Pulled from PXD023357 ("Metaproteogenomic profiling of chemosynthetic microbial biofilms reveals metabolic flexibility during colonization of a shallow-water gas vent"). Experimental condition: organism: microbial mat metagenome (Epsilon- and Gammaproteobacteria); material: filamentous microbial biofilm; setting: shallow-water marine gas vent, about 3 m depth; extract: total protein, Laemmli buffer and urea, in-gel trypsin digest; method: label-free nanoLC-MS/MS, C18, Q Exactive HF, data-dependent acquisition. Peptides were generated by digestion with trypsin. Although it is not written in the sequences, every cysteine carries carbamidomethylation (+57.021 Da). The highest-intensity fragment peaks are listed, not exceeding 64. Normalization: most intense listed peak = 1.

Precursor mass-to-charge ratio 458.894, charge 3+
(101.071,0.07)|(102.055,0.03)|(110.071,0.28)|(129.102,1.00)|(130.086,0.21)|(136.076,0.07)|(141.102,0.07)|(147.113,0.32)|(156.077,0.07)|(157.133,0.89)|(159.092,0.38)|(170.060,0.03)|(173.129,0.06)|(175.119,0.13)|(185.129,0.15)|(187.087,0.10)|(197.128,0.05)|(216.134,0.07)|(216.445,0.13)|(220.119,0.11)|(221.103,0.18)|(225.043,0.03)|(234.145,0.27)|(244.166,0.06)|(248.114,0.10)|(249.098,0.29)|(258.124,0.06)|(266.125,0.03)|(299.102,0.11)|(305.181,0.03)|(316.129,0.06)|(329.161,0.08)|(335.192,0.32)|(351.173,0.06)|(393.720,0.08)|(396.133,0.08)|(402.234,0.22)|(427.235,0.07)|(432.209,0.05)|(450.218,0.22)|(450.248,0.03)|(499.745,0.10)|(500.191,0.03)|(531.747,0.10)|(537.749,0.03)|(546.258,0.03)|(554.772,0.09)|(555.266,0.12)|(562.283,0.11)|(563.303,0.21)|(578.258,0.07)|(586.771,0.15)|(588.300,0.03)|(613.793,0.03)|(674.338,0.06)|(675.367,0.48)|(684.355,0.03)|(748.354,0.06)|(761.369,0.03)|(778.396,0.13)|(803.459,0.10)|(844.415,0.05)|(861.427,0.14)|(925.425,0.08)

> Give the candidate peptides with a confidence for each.
- ALQHM[+15.9949]SQLDTSK | 0.99

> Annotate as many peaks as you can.
101.071 -> Q immonium, 110.071 -> H immonium, 129.102 -> y1-H2O, 130.086 -> y1-NH3, 147.113 -> y1, 157.133 -> a2, 185.129 -> b2, 216.134 -> y2-H2O, 234.145 -> y2, 266.125 -> internal-QH, 335.192 -> y3, 432.209 -> y4-H2O, 450.218 -> y4, 450.248 -> b4, 499.745 -> y9-CH4SO++, 500.191 -> internal-QHM[+15.9949]S, 531.747 -> y9++, 563.303 -> y5, 586.771 -> y10-H2O++, 674.338 -> y6-NH3, 761.369 -> y7-NH3, 778.396 -> y7, 861.427 -> y8-CH4SO, 925.425 -> y8

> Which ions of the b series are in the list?
b2 and b4.